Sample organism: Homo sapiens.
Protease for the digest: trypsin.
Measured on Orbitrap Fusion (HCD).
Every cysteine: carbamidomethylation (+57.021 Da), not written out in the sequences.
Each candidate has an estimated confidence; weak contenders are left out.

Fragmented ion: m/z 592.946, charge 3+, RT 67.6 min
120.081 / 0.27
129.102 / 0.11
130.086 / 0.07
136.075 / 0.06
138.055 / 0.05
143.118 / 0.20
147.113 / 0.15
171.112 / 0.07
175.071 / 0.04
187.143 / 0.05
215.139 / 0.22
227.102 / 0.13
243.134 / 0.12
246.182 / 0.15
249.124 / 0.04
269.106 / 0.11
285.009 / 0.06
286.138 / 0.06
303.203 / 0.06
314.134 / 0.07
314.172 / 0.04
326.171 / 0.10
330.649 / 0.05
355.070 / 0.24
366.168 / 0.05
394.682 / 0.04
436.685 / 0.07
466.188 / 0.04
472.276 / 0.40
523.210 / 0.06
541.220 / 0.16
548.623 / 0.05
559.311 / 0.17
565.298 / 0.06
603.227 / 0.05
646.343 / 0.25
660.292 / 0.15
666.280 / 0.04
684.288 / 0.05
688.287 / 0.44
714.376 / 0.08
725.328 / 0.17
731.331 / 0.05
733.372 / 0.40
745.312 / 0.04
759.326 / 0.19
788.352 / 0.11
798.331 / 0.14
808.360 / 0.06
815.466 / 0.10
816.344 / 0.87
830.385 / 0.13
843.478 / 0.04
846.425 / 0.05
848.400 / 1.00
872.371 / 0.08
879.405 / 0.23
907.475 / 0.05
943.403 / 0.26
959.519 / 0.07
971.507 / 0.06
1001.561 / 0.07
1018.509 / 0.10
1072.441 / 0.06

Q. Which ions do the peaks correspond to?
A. 848.400 is y8, 816.344 is b9, 688.287 is b7, 733.372 is y7, 472.276 is y4, 120.081 is imm F, 646.343 is y6, 143.118 is int(GI-CO), 759.326 is b8, 559.311 is y5, 541.220 is b6, 246.182 is y2, 660.292 is a7, 147.113 is y1, 798.331 is b9-H2O, 227.102 is int(PE), 830.385 is y8-H2O, 269.106 is b2, 788.352 is a9, 129.102 is y1-H2O, 1018.509 is y10, 326.171 is int(PEV), 130.086 is y1-NH3, 314.134 is int(SPE), 171.112 is int(GI), 286.138 is int(GID), 523.210 is b6-H2O, 731.331 is a8, 466.188 is b5-H2O, 175.071 is int(SS)

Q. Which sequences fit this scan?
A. MHGGTGFAGIDSSSPEVK (99%)

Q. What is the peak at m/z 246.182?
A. The peak at m/z 246.182 is the ion y2, which here means the last 2 residues (VK), charge 1+.

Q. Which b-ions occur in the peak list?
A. b2, b6, b7, b8 and b9.

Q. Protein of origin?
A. Poly(rC)-binding protein 1 (PCBP1, Q15365), residues 251 to 268.